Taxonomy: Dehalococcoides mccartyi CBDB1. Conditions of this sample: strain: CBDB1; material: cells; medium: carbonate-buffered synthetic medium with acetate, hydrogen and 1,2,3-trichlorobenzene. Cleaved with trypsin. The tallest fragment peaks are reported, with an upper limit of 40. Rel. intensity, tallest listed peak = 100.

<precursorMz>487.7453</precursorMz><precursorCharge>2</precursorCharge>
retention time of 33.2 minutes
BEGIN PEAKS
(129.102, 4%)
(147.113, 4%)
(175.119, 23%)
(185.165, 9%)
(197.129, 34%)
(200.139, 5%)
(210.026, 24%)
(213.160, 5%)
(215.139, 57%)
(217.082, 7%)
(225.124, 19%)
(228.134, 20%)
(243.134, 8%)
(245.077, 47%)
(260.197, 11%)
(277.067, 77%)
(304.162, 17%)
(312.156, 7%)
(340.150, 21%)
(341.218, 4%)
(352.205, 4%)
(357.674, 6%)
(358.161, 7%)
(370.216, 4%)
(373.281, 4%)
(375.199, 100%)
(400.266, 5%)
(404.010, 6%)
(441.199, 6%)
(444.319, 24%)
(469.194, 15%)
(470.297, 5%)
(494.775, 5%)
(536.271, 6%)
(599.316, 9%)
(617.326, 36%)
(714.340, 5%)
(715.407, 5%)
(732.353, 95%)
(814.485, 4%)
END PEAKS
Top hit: ELDEIAER [99%]
Modifications: none | Elemental formula: C40H67N11O17 | Precursor error: +4.5 ppm | Share of listed intensity explained: 63% | Species: Dehalococcoides mccartyi | Residues whose order the peaks leave open: E1-L2, E4-I5
Annotated peaks:
BEGIN PEAKS
(129.102, 4%) none
(147.113, 4%) none
(175.119, 23%) y1
(185.165, 9%) none
(197.129, 34%) none
(200.139, 5%) none
(210.026, 24%) none
(213.160, 5%) none
(215.139, 57%) a2
(217.082, 7%) int(DE-CO)
(225.124, 19%) b2-H2O
(228.134, 20%) none
(243.134, 8%) b2
(245.077, 47%) int(DE)
(260.197, 11%) none
(277.067, 77%) none
(304.162, 17%) y2
(312.156, 7%) none
(340.150, 21%) b3-H2O
(341.218, 4%) none
(352.205, 4%) none
(357.674, 6%) y6-H2O(2+)
(358.161, 7%) b3
(370.216, 4%) none
(373.281, 4%) none
(375.199, 100%) y3
(400.266, 5%) none
(404.010, 6%) none
(441.199, 6%) none
(444.319, 24%) none
(469.194, 15%) b4-H2O
(470.297, 5%) none
(494.775, 5%) none
(536.271, 6%) none
(599.316, 9%) y5-H2O
(617.326, 36%) y5
(714.340, 5%) y6-H2O
(715.407, 5%) none
(732.353, 95%) y6
(814.485, 4%) none
END PEAKS